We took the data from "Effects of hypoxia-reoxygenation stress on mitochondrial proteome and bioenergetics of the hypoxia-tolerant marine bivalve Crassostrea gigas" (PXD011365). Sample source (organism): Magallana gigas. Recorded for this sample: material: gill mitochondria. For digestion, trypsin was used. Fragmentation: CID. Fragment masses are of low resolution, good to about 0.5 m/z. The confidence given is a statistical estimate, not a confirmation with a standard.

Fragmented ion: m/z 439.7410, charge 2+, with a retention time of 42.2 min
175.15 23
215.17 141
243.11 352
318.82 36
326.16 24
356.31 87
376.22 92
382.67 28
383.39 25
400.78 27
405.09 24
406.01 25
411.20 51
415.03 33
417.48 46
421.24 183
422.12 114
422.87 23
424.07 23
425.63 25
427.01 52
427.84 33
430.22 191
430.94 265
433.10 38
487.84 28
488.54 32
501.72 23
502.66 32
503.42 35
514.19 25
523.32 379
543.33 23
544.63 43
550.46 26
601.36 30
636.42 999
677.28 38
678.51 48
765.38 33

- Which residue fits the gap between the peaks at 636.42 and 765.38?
  It works out to 128.96, which fits glutamate (E) (residue mass 129.04).

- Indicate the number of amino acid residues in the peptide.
  Residues: 7.

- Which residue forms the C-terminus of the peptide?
  Arginine, R.

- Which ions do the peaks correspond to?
  175.15: y_1; 215.17: a_2; 243.11: b_2; 318.82: y_5^2; 356.31: b_3; 376.22: y_3; 383.39: y_6^2; 430.94: prec-H2O^2; 503.42: b_4; 523.32: y_4; 636.42: y_5; 765.38: y_6

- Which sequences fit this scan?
  LEIFSNR (confident, 98%)

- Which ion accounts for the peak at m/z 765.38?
  The ion y_6 accounts for m/z 765.38: the last 6 residues (EIFSNR), charge 1+.

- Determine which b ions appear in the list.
  b2, b3 and b4.